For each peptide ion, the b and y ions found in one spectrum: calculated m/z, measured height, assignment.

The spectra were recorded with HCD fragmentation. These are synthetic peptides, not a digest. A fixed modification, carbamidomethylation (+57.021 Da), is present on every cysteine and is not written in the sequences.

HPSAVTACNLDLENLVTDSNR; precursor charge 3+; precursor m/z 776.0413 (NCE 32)
peak_mz: 1662.775; abundance: 1; ann: y14 | peak_mz: 1522.695; abundance: 2; ann: b14 | peak_mz: 1502.745; abundance: 1; ann: y13 | peak_mz: 1408.653; abundance: 4; ann: b13 | peak_mz: 1388.702; abundance: 3; ann: y12
peak_mz: 1279.610; abundance: 5; ann: b12 | peak_mz: 1275.618; abundance: 23; ann: y11 | peak_mz: 1166.526; abundance: 35; ann: b11 | peak_mz: 1160.591; abundance: 15; ann: y10 | peak_mz: 1051.499; abundance: 16; ann: b10
peak_mz: 1047.506; abundance: 37; ann: y9 | peak_mz: 1019.481; abundance: 1; ann: b19(2+) | peak_mz: 967.468; abundance: 1; ann: y17(2+) | peak_mz: 938.415; abundance: 28; ann: b9 | peak_mz: 918.464; abundance: 55; ann: y8
peak_mz: 918.451; abundance: 55; ann: b17(2+) | peak_mz: 867.410; abundance: 1; ann: y15(2+) | peak_mz: 824.372; abundance: 18; ann: b8 | peak_mz: 818.393; abundance: 10; ann: b15(2+) | peak_mz: 804.421; abundance: 23; ann: y7
peak_mz: 761.851; abundance: 1; ann: b14(2+) | peak_mz: 704.830; abundance: 3; ann: b13(2+) | peak_mz: 694.854; abundance: 1; ann: y12(2+) | peak_mz: 691.337; abundance: 100; ann: y6 | peak_mz: 664.341; abundance: 33; ann: b7
peak_mz: 640.309; abundance: 4; ann: b12(2+) | peak_mz: 592.269; abundance: 95; ann: y5 | peak_mz: 583.767; abundance: 15; ann: b11(2+) | peak_mz: 526.253; abundance: 22; ann: b10(2+) | peak_mz: 524.257; abundance: 1; ann: y9(2+)
peak_mz: 492.257; abundance: 27; ann: b5 | peak_mz: 491.221; abundance: 24; ann: y4 | peak_mz: 469.711; abundance: 12; ann: b9(2+) | peak_mz: 412.690; abundance: 4; ann: b8(2+) | peak_mz: 393.188; abundance: 7; ann: b4
peak_mz: 376.194; abundance: 38; ann: y3 | peak_mz: 346.172; abundance: 2; ann: y6(2+) | peak_mz: 332.674; abundance: 7; ann: b7(2+) | peak_mz: 322.151; abundance: 1; ann: b3 | peak_mz: 297.156; abundance: 1; ann: b6(2+)
peak_mz: 289.162; abundance: 7; ann: y2 | peak_mz: 235.119; abundance: 35; ann: b2 | peak_mz: 175.119; abundance: 22; ann: y1

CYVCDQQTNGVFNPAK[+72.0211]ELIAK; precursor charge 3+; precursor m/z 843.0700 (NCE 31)
peak_mz: 1358.768; abundance: 6; ann: y12 | peak_mz: 1301.746; abundance: 9; ann: y11 | peak_mz: 1202.678; abundance: 58; ann: y10 | peak_mz: 1184.086; abundance: 11; ann: y20(2+) | peak_mz: 1055.609; abundance: 100; ann: y9
peak_mz: 941.567; abundance: 93; ann: y8 | peak_mz: 915.491; abundance: 3; ann: y16(2+) | peak_mz: 851.462; abundance: 10; ann: y15(2+) | peak_mz: 787.433; abundance: 23; ann: y14(2+) | peak_mz: 773.477; abundance: 13; ann: y6
peak_mz: 573.361; abundance: 52; ann: y5 | peak_mz: 471.287; abundance: 35; ann: y8(2+) | peak_mz: 444.318; abundance: 14; ann: y4 | peak_mz: 331.234; abundance: 13; ann: y3 | peak_mz: 218.150; abundance: 55; ann: y2
peak_mz: 147.113; abundance: 56; ann: y1

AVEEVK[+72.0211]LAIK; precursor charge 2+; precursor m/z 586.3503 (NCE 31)
peak_mz: 1100.656; abundance: 1; ann: y9 | peak_mz: 1025.588; abundance: 1; ann: b9 | peak_mz: 1001.588; abundance: 75; ann: y8 | peak_mz: 912.504; abundance: 3; ann: b8 | peak_mz: 872.545; abundance: 48; ann: y7
peak_mz: 743.503; abundance: 51; ann: y6 | peak_mz: 644.434; abundance: 73; ann: y5 | peak_mz: 501.298; abundance: 23; ann: y8(2+) | peak_mz: 444.318; abundance: 46; ann: y4 | peak_mz: 429.198; abundance: 16; ann: b4
peak_mz: 372.255; abundance: 6; ann: y6(2+) | peak_mz: 331.234; abundance: 34; ann: y3 | peak_mz: 300.155; abundance: 13; ann: b3 | peak_mz: 260.197; abundance: 14; ann: y2 | peak_mz: 171.113; abundance: 100; ann: b2
peak_mz: 147.113; abundance: 76; ann: y1

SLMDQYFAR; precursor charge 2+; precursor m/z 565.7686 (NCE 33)
peak_mz: 930.414; abundance: 100; ann: y7 | peak_mz: 799.373; abundance: 79; ann: y6 | peak_mz: 684.346; abundance: 51; ann: y5 | peak_mz: 556.288; abundance: 29; ann: y4 | peak_mz: 447.191; abundance: 2; ann: b4
peak_mz: 393.224; abundance: 19; ann: y3 | peak_mz: 246.156; abundance: 6; ann: y2 | peak_mz: 201.123; abundance: 60; ann: b2 | peak_mz: 175.119; abundance: 68; ann: y1

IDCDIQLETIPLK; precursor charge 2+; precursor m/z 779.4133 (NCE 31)
peak_mz: 1444.735; abundance: 4; ann: y12 | peak_mz: 1329.708; abundance: 4; ann: y11 | peak_mz: 1169.678; abundance: 16; ann: y10 | peak_mz: 1088.493; abundance: 1; ann: b9 | peak_mz: 1054.651; abundance: 6; ann: y9
peak_mz: 941.567; abundance: 16; ann: y8 | peak_mz: 858.403; abundance: 5; ann: b7 | peak_mz: 813.508; abundance: 14; ann: y7 | peak_mz: 745.319; abundance: 3; ann: b6 | peak_mz: 700.424; abundance: 12; ann: y6
peak_mz: 665.358; abundance: 1; ann: y11(2+) | peak_mz: 617.260; abundance: 8; ann: b5 | peak_mz: 585.342; abundance: 2; ann: y10(2+) | peak_mz: 504.176; abundance: 23; ann: b4 | peak_mz: 470.334; abundance: 10; ann: y4
peak_mz: 389.149; abundance: 9; ann: b3 | peak_mz: 357.250; abundance: 100; ann: y3 | peak_mz: 260.197; abundance: 13; ann: y2 | peak_mz: 229.118; abundance: 39; ann: b2 | peak_mz: 147.113; abundance: 46; ann: y1

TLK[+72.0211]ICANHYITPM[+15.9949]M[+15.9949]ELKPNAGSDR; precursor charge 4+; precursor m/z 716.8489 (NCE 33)
peak_mz: 1086.554; abundance: 7; ann: y10 | peak_mz: 996.469; abundance: 11; ann: y17(2+) | peak_mz: 957.511; abundance: 16; ann: y9 | peak_mz: 927.940; abundance: 12; ann: y16(2+) | peak_mz: 846.408; abundance: 8; ann: y15(2+)
peak_mz: 844.427; abundance: 28; ann: y8 | peak_mz: 789.866; abundance: 18; ann: y14(2+) | peak_mz: 739.342; abundance: 31; ann: y13(2+) | peak_mz: 716.332; abundance: 100; ann: y7 | peak_mz: 617.298; abundance: 8; ann: y11(2+)
peak_mz: 479.259; abundance: 8; ann: y9(2+) | peak_mz: 434.199; abundance: 7; ann: y4 | peak_mz: 422.717; abundance: 9; ann: y8(2+) | peak_mz: 415.255; abundance: 34; ann: b3 | peak_mz: 358.670; abundance: 8; ann: y7(2+)
peak_mz: 215.139; abundance: 40; ann: b2 | peak_mz: 175.119; abundance: 45; ann: y1

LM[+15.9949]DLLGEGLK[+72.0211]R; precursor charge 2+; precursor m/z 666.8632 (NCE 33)
peak_mz: 1219.635; abundance: 3; ann: y10 | peak_mz: 1072.600; abundance: 68; ann: y9 | peak_mz: 957.573; abundance: 23; ann: y8 | peak_mz: 844.489; abundance: 66; ann: y7 | peak_mz: 731.405; abundance: 100; ann: y6
peak_mz: 674.383; abundance: 11; ann: y5 | peak_mz: 610.321; abundance: 1; ann: y10(2+) | peak_mz: 602.322; abundance: 3; ann: b5 | peak_mz: 545.341; abundance: 23; ann: y4 | peak_mz: 489.238; abundance: 15; ann: b4
peak_mz: 488.319; abundance: 2; ann: y3 | peak_mz: 376.154; abundance: 65; ann: b3 | peak_mz: 375.235; abundance: 5; ann: y2 | peak_mz: 261.127; abundance: 16; ann: b2 | peak_mz: 175.119; abundance: 20; ann: y1

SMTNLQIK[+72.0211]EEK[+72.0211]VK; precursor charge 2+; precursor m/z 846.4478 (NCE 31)
peak_mz: 1473.816; abundance: 14; ann: y11 | peak_mz: 1258.725; abundance: 13; ann: y9 | peak_mz: 1145.641; abundance: 57; ann: y8 | peak_mz: 1017.583; abundance: 40; ann: y7 | peak_mz: 904.499; abundance: 50; ann: y6
peak_mz: 704.383; abundance: 16; ann: y5 | peak_mz: 629.866; abundance: 5; ann: y9(2+) | peak_mz: 575.340; abundance: 19; ann: y4 | peak_mz: 547.254; abundance: 27; ann: b5 | peak_mz: 446.297; abundance: 13; ann: y3
peak_mz: 434.170; abundance: 18; ann: b4 | peak_mz: 320.127; abundance: 19; ann: b3 | peak_mz: 246.181; abundance: 1; ann: y2 | peak_mz: 219.080; abundance: 33; ann: b2 | peak_mz: 147.113; abundance: 100; ann: y1